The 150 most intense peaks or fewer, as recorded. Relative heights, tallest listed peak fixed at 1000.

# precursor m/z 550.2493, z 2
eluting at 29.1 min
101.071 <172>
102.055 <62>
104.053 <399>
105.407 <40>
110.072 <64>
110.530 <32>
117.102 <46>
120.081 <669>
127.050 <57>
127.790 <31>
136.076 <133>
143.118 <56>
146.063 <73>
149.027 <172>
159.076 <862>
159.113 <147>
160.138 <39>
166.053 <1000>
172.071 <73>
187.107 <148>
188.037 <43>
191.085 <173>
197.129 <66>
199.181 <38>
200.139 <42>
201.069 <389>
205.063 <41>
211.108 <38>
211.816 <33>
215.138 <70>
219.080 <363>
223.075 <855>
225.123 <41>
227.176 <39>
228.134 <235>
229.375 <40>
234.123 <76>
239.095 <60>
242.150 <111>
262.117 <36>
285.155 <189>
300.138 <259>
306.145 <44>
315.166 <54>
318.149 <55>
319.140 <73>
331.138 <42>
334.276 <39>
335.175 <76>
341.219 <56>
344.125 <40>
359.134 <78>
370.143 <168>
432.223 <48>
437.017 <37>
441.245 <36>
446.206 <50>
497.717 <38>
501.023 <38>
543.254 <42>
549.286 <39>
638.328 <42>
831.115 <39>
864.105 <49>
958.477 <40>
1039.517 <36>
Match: MSVQLGNFGM(ox) (confident, 99%)
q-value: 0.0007
Protein match: Asporin (ASPN, Q9BXN1)
Location: 371-380
Taxon: Homo sapiens
Neutral mass: 1098.484 Da
Ions assigned:
y1: 166.053
y2-CH4SO: 159.076
y2: 223.075
imm(F): 120.081
imm(M): 104.053
b2-H2O: 201.069
b2: 219.080
b3-H2O: 300.138
int(VQ): 228.134
int(LGN): 285.155
a2: 191.085
imm(Q): 101.071
y3: 370.143
int(SV): 187.107
int(SV-CO): 159.113
int(QL): 242.150
int(NF-CO): 234.123
int(GNF): 319.140
int(GN): 172.071
y1-CH4SO: 102.055
int(VQL): 341.219
b3: 318.149
int(SVQ): 315.166
b4: 446.206
int(LGNF): 432.223
y3-CH4SO: 306.145
int(VQ-CO): 200.139
y2-H2O: 205.063
int(NF): 262.117

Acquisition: The specimen is from Homo sapiens. Recorded for this sample: material: Dupuytren's cord explant tissue; clinical group: Dupuytren's disease. Peptides were generated by digestion with trypsin. Acquisition instrument: Q Exactive.